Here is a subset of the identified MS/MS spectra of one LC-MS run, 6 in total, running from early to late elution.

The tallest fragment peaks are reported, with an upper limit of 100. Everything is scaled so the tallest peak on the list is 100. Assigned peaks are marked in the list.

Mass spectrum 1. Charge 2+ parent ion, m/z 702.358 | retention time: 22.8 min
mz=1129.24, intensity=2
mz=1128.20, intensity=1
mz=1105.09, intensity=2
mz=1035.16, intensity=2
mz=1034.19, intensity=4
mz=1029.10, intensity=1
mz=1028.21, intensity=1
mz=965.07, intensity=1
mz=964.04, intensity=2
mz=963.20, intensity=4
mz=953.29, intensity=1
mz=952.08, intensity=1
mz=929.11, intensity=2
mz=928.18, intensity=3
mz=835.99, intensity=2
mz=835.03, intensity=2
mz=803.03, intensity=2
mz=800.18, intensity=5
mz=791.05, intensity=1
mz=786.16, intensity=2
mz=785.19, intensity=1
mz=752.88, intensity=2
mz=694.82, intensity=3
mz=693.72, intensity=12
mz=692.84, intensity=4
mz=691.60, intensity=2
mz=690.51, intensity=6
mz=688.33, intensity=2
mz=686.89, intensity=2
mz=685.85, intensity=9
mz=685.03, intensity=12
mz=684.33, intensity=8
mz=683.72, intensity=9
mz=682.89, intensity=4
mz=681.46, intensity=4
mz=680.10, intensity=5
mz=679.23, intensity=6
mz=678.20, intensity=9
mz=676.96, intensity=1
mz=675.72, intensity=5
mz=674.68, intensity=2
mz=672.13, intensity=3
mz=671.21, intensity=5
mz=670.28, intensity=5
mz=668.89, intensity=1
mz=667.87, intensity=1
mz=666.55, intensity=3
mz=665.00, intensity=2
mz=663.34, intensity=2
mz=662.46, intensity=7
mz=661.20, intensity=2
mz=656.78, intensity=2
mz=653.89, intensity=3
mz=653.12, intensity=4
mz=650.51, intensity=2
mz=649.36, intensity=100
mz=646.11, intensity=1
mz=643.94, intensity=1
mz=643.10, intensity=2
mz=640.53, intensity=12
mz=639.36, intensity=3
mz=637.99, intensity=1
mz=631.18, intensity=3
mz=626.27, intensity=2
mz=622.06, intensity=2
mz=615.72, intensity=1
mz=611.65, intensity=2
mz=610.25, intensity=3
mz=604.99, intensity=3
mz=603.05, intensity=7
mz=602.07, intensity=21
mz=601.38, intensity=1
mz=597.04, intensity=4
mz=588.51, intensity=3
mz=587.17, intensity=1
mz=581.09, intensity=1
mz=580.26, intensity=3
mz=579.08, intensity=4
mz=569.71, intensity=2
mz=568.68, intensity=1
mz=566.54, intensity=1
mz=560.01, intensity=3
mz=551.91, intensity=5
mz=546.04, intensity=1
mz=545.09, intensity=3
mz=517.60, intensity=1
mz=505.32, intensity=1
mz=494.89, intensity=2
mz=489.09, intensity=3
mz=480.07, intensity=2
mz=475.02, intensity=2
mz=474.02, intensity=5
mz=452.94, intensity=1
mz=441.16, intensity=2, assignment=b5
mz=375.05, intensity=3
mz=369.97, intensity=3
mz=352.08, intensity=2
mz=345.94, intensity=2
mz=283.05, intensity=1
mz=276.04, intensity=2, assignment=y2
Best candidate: IANAAQQM(+15.99)ANVTR (near certain, 99%)

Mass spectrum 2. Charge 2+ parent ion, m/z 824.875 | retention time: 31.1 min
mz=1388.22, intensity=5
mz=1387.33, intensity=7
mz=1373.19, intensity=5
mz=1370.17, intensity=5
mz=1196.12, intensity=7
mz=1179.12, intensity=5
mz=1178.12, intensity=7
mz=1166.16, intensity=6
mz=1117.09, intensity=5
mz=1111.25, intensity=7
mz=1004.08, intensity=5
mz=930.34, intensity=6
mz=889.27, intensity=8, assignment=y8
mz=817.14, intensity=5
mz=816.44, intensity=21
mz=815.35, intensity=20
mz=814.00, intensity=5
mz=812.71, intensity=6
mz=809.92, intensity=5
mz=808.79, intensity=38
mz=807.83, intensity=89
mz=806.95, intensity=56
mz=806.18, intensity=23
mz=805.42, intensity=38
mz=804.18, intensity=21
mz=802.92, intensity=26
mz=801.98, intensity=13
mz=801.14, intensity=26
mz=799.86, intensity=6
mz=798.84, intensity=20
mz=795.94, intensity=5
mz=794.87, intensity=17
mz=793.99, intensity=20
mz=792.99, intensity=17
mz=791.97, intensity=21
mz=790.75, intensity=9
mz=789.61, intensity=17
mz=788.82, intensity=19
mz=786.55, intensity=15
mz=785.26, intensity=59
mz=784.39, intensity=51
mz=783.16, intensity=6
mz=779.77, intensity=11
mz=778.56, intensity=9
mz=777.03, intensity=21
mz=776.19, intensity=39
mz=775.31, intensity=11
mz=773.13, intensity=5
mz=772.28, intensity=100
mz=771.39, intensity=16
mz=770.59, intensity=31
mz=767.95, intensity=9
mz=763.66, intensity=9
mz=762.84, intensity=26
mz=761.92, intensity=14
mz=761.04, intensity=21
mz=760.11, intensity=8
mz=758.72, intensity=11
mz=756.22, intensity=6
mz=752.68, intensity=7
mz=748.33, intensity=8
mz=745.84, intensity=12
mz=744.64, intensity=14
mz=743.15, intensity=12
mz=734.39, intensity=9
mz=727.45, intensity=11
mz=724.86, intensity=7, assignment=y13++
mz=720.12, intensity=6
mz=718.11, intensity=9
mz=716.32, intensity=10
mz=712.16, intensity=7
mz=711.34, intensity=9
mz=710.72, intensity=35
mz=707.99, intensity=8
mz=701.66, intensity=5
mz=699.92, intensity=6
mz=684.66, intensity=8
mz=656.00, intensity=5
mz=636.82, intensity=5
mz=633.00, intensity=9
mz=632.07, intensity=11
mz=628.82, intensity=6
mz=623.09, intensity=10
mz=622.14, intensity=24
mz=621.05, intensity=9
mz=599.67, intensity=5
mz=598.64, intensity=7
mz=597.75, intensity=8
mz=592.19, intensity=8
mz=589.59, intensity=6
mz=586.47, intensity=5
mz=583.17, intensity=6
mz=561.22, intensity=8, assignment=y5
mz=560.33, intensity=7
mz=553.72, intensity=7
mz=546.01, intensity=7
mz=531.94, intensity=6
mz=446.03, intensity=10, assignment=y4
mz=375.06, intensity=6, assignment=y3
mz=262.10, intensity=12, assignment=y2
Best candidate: SLDDTNNQEADAISR (very likely, 90%)

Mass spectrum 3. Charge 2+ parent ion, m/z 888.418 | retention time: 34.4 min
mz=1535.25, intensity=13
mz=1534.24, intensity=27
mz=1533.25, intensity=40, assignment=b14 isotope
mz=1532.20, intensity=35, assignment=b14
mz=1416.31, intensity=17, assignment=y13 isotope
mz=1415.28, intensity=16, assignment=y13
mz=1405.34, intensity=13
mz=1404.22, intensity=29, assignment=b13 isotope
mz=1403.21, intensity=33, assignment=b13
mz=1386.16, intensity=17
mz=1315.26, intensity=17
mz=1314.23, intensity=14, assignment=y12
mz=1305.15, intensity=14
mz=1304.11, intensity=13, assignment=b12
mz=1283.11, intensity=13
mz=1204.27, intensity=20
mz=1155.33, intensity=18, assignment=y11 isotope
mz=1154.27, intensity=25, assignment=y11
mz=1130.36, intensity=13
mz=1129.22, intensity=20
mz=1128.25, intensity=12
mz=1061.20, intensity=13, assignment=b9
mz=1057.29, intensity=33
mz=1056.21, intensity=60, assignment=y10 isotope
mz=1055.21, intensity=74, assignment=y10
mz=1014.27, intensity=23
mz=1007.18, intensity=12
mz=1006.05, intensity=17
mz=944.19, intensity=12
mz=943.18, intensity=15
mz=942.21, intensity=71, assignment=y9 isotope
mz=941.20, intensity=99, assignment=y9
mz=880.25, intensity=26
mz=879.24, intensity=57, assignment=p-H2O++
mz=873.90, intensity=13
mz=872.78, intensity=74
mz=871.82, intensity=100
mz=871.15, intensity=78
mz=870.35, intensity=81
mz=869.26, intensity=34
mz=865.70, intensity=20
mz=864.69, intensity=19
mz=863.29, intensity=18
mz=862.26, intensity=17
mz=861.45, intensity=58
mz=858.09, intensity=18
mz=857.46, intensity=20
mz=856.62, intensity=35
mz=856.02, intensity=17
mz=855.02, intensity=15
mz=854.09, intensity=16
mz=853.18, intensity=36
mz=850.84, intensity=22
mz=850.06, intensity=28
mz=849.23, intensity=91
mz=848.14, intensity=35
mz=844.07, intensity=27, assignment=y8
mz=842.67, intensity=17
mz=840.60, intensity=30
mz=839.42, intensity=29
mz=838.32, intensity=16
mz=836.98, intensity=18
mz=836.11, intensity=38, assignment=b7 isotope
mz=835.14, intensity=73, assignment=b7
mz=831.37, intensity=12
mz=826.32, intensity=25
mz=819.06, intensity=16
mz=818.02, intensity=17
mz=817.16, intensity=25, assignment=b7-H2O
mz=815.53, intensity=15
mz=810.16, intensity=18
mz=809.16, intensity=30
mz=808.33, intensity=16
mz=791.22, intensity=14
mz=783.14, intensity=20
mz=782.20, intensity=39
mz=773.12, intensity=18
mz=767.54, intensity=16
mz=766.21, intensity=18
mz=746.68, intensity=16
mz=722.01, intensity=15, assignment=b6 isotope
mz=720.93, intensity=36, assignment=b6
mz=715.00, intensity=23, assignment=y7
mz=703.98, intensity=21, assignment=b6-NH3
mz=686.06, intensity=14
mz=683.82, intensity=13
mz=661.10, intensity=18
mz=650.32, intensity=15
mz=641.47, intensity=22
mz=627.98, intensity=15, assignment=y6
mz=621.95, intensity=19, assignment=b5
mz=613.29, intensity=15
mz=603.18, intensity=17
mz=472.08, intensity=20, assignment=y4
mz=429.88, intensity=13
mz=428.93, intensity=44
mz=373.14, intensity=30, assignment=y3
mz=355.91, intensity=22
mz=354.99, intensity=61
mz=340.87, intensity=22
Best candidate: VNM(+15.99)TC(+57.02)VNPESGVVEPK (near certain, 99%)

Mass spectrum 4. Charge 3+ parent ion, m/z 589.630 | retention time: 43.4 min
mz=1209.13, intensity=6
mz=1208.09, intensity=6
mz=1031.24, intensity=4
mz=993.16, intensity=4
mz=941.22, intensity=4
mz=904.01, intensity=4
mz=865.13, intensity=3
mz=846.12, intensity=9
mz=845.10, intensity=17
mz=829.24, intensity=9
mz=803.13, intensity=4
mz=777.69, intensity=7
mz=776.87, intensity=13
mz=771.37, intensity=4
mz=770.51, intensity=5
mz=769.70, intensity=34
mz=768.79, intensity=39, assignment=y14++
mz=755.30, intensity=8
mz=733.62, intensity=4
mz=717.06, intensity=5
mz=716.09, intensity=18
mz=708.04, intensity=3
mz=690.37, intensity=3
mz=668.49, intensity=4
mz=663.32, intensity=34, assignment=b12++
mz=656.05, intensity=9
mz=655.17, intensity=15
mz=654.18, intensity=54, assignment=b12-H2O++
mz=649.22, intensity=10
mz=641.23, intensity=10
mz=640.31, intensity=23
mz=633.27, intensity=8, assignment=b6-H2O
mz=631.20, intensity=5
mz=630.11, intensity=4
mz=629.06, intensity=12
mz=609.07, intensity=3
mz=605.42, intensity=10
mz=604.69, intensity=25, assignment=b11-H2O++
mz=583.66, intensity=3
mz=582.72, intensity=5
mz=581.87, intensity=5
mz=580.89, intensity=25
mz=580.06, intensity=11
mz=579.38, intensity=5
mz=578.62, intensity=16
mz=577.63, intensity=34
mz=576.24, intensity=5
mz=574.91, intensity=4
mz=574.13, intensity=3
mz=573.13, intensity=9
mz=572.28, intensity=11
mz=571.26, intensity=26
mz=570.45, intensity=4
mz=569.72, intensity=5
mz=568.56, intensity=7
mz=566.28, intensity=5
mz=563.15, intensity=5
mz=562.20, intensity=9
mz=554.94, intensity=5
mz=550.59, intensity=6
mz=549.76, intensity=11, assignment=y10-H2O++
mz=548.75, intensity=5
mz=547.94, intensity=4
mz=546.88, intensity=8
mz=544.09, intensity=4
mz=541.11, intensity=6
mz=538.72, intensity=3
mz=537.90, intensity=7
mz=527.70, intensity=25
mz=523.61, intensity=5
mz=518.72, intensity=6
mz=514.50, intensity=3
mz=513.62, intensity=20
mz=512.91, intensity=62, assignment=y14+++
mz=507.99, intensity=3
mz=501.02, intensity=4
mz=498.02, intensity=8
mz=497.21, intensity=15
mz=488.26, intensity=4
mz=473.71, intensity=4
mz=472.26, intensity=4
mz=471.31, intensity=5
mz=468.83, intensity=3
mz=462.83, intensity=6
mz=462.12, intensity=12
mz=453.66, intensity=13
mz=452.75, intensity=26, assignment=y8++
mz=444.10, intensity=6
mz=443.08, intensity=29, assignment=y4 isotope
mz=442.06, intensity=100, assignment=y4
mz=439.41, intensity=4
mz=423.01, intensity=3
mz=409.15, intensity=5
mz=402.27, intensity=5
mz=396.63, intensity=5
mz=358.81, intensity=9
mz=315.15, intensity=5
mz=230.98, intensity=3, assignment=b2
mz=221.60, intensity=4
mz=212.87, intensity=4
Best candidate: ETPEGHVITM(+15.99)DVPGLR (very likely, 90%)

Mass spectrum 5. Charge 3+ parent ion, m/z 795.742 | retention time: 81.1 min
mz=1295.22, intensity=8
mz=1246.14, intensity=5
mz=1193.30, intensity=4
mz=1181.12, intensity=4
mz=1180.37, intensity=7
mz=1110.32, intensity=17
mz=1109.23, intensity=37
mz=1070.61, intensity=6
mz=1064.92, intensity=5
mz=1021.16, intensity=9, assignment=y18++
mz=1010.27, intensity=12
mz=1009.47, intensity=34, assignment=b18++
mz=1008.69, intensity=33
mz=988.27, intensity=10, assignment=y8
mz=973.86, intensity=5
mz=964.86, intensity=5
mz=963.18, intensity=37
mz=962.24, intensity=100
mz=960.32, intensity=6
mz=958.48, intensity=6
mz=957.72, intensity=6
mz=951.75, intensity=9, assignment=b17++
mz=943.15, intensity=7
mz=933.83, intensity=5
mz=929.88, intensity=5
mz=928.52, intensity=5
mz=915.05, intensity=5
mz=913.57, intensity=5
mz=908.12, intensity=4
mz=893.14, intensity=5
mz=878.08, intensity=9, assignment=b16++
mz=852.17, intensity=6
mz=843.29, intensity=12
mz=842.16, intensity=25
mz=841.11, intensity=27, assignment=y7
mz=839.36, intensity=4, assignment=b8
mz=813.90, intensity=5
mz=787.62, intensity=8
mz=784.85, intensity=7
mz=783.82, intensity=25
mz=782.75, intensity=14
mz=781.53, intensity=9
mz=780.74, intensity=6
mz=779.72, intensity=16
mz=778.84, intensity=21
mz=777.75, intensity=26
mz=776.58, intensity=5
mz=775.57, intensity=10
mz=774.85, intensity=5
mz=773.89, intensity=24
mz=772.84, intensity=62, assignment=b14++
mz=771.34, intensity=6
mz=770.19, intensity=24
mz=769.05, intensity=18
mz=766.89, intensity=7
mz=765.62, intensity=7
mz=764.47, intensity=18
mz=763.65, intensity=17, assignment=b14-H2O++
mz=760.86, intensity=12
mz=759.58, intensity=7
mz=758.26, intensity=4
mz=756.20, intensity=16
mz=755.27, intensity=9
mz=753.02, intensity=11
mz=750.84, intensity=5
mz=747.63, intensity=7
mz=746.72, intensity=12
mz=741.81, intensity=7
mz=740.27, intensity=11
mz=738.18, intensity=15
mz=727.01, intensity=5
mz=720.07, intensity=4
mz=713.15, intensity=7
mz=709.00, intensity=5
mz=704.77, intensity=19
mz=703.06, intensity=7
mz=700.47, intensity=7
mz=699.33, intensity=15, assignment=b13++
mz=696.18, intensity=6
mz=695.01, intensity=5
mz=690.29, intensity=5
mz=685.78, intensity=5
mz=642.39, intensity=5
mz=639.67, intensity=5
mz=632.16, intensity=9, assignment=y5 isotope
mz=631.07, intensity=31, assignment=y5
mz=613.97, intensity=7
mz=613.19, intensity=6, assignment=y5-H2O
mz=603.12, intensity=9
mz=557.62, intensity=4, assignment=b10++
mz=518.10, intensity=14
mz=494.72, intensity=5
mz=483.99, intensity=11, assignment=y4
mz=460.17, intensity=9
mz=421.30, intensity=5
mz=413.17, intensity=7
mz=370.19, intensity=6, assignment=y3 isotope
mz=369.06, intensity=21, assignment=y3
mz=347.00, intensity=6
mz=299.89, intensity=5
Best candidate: KESPGGPWQFIGLM(+15.99)PLFDPPR (near certain, 99%)

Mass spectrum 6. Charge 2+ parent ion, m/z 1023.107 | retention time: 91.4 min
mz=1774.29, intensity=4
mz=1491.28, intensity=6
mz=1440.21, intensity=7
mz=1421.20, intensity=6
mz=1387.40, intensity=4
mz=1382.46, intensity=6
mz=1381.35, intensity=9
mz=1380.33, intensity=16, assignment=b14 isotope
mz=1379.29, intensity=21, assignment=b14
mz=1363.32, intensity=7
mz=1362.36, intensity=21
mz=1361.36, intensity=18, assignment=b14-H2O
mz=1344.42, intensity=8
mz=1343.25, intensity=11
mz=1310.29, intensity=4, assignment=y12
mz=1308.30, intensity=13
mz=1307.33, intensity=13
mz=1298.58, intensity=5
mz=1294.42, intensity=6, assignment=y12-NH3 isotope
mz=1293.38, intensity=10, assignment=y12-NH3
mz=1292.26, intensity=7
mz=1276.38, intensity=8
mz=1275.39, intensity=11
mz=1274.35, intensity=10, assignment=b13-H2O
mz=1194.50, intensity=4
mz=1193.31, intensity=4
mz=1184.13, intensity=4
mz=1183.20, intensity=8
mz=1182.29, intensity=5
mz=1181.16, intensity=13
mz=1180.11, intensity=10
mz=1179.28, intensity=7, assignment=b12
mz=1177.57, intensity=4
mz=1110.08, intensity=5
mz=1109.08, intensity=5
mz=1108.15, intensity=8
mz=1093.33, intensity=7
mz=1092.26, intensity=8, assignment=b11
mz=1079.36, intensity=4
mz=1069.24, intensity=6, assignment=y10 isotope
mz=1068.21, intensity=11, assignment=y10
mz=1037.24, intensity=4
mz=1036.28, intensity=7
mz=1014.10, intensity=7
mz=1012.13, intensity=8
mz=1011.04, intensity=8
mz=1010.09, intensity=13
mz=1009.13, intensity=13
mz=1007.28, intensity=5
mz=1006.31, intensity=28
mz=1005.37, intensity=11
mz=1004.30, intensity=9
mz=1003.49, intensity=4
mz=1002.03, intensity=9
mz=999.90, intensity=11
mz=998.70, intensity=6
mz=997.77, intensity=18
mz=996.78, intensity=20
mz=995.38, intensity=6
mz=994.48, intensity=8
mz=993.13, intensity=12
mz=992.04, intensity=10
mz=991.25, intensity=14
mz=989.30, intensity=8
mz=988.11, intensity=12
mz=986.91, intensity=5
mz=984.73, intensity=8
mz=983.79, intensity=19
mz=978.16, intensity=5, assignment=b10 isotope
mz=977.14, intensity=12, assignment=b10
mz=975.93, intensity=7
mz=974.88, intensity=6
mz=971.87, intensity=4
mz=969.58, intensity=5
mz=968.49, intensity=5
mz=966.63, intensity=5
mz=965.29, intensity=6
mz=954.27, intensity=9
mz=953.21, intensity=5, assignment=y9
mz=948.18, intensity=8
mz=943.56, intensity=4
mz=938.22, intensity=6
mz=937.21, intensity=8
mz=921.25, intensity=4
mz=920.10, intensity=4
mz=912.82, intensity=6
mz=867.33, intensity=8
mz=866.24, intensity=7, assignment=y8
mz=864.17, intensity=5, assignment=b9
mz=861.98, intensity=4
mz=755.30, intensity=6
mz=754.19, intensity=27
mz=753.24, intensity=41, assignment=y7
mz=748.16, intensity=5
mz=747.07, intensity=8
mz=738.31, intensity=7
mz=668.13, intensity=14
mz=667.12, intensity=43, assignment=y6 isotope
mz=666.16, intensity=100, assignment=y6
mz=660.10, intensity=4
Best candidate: VPIAILGAELDSISPPALLR (very likely, 90%)

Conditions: Proteins were proteolysed with trypsin. Fragmentation by CID. Expect fragment mass errors of up to 0.5 m/z.